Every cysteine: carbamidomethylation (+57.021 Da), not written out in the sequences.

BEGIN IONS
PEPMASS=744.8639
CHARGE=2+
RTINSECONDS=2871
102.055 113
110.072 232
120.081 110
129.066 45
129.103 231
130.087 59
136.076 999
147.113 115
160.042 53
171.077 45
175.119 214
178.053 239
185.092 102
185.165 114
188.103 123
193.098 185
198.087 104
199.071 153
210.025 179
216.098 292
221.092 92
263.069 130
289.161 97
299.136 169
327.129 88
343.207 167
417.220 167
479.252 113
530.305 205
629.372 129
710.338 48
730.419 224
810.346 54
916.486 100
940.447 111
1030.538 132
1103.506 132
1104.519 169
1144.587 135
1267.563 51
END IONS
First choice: NTENGGWTVIQNR (confidence 99%)
Mods: none
Precursor mass error: +1.0 ppm
Cleavages seen: 9 of 12
Protein: Fibrinogen beta chain (FGB, P02675)
Order taken from the database: N1-T2, G5-W7
Interpreted peaks: 175.119 (y1); 289.161 (y2); 417.220 (y3); 530.305 (y4); 629.372 (y5); 730.419 (y6); 1030.538 (y9); 1144.587 (y10); 216.098 (b2); 198.087 (b2-H2O); 199.071 (b2-NH3); 327.129 (b3-H2O); 188.103 (a2); 102.055 (imm. E)

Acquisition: In terms of species, the sample is from Homo sapiens. Sample conditions: material: colon tissue; method: LC-MS/MS, Q Exactive HF. Fragmentation: HCD.